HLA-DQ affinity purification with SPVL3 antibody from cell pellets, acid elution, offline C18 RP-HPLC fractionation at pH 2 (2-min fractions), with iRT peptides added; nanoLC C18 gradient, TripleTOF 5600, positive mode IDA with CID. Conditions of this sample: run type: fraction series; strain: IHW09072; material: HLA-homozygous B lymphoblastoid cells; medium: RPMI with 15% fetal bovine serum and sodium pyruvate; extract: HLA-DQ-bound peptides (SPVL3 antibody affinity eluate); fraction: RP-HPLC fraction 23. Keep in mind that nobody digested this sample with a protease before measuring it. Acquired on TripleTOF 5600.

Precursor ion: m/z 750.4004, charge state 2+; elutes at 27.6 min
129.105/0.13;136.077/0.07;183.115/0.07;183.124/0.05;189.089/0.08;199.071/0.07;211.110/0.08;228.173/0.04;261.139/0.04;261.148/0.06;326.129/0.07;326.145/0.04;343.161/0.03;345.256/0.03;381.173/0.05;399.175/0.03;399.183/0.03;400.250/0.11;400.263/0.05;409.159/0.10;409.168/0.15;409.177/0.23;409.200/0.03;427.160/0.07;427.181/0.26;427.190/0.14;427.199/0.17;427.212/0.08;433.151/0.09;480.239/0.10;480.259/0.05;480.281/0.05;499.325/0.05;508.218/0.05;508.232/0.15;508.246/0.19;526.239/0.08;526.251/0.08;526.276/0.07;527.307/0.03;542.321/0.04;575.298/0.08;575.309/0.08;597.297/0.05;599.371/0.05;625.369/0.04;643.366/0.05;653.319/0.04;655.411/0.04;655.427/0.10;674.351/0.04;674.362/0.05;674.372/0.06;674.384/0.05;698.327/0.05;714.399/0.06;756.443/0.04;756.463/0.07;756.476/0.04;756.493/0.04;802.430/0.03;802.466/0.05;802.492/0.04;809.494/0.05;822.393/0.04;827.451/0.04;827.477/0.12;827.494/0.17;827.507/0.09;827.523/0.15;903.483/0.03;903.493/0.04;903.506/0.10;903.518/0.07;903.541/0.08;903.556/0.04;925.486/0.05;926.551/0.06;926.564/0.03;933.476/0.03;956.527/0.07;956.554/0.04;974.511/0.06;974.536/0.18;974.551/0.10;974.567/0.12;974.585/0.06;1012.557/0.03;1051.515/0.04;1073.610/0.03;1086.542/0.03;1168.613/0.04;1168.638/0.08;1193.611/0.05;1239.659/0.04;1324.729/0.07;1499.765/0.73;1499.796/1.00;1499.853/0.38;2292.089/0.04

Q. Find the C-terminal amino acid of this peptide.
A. Glutamate, i.e. E.

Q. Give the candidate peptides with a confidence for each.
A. [Gln->pyro-Glu]-QVDTVATKVKDALE - 0.99

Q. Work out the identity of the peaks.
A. 183.12: a2; 211.11: b2; 261.15: y2; 326.13: b3; 409.17: b4-H2O; 427.18: b4; 508.25: b5-H2O; 526.25: b5; 527.31: b10++; 575.31: y5; 597.30: b6; 674.37: y6; 698.33: b7; 802.47: y7; 903.52: y8; 925.49: b9; 956.55: y9-H2O; 974.55: y9; 1073.61: y10; 1168.61: b11; 1239.66: b12; 1499.80: precursor

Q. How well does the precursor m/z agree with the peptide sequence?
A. Computed m/z 750.4012, giving -1.1 ppm error.

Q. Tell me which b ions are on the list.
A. b2, b3, b4, b5, b6, b7, b9, b10, b11 and b12.

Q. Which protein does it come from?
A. Amino acid transporter heavy chain SLC3A2 (SLC3A2, P08195), residues 322 to 335.